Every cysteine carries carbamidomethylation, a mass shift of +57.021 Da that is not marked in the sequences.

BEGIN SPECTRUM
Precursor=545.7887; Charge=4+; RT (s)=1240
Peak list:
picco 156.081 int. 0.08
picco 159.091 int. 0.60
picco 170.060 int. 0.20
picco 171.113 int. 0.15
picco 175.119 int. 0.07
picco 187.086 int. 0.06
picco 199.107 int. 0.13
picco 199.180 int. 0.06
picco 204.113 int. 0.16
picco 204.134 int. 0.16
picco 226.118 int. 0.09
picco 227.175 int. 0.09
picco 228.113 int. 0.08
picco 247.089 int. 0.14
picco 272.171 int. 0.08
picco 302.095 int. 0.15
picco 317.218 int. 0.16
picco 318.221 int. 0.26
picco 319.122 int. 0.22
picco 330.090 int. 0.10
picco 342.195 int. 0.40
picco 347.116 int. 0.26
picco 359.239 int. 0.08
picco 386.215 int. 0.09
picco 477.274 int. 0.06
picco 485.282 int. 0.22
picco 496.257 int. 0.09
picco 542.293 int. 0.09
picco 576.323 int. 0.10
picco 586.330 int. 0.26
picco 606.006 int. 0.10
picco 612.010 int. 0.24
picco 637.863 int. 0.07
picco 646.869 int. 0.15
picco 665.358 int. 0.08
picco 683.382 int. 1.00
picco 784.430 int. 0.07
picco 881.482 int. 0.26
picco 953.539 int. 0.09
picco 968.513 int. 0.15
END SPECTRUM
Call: WCPTTNKPVKSPTPTVNPR
Assignment confidence: almost certain, 99%
Modifications: only the fixed ones
Molecular formula: C96H154N28O28S
Theoretical neutral mass: 2179.1208 Da
Intensity explained: 67%
Bonds covered: 12 of 18
From protein: HMG box transcription factor BBX (BBX, Q8WY36)
Position in protein: 149-167
Observed mass: 2179.126 Da
Residues the ladder does not order: P3-K7, P8-K10
Interpreted peaks: 159.09: immonium W, 171.11: internal PT-CO, 175.12: y1, 199.11: internal PT, 272.17: y2, 319.12: a2, 342.20: y6^2, 347.12: b2, 386.22: y3, 485.28: y4, 542.29: internal PTTNK, 586.33: y5, 612.01: y17^3, 637.86: y12-H2O^2, 646.87: y12^2, 665.36: y18^3, 683.38: y6, 784.43: y7, 881.48: y8, 968.51: y9

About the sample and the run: This one is from Homo sapiens. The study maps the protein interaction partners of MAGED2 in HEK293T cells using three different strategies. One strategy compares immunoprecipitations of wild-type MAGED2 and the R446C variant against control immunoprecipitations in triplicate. The proteins had been digested by trypsin. The peptide ions were fragmented by HCD.